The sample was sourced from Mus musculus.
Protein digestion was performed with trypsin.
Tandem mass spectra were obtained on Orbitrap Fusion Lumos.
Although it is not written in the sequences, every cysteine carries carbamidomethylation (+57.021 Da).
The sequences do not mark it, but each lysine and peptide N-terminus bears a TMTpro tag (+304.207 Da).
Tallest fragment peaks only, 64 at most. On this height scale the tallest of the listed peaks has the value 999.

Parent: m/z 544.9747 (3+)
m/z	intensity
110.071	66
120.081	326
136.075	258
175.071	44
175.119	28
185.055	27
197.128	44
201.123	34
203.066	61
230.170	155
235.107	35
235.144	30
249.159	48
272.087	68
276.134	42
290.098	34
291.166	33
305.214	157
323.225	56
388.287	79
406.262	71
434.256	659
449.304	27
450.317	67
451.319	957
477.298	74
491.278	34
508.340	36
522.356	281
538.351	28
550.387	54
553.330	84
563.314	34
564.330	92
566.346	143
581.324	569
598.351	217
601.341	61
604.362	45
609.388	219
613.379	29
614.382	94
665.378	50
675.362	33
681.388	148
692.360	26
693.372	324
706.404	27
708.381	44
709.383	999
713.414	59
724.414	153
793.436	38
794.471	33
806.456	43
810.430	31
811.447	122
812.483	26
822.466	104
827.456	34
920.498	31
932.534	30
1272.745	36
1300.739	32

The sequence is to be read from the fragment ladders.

Precursor at m/z 544.9747 and 3+, hence neutral mass 1631.902 Da.

y-ion series, C-terminus onward, starting at 19.018 (water plus a proton):
y1 451.319: +432.301 = K(+304.21)
y2 522.356: +71.037 = A
y3 609.388: +87.032 = S
y4 724.414: +115.026 = D
y5 811.447: +87.033 = S
Taking the last y ion from MH+ leaves 821.46 = residues left unassigned

b ladder, read from the N-terminal end, beginning with a proton (1.007):
b1 434.256: +433.249 = E with the terminal +304.21
b2 581.324: +147.068 = F
b3 709.383: +128.059 = Q
b4 822.466: +113.083 = L/I

Matched to EFQLSDSAK, 1631.902 Da calc. Caveat: nothing in these steps tells L from I.

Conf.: firm
Labelled peaks: 120.081 = immonium F, 175.071 = internal SD-CO, 185.055 = internal SD-H2O, 201.123 = internal LS, 203.066 = internal SD, 272.087 = internal SDS-H2O, 276.134 = internal FQ, 290.098 = internal SDS, 305.214 = intact tag, 406.262 = a1, 434.256 = b1, 451.319 = y1, 522.356 = y2, 553.330 = a2, 563.314 = b2-H2O, 581.324 = b2, 609.388 = y3, 681.388 = a3, 692.360 = b3-NH3, 706.404 = y4-H2O, 709.383 = b3, 724.414 = y4, 793.436 = y5-H2O, 794.471 = a4, 811.447 = y5, 822.466 = b4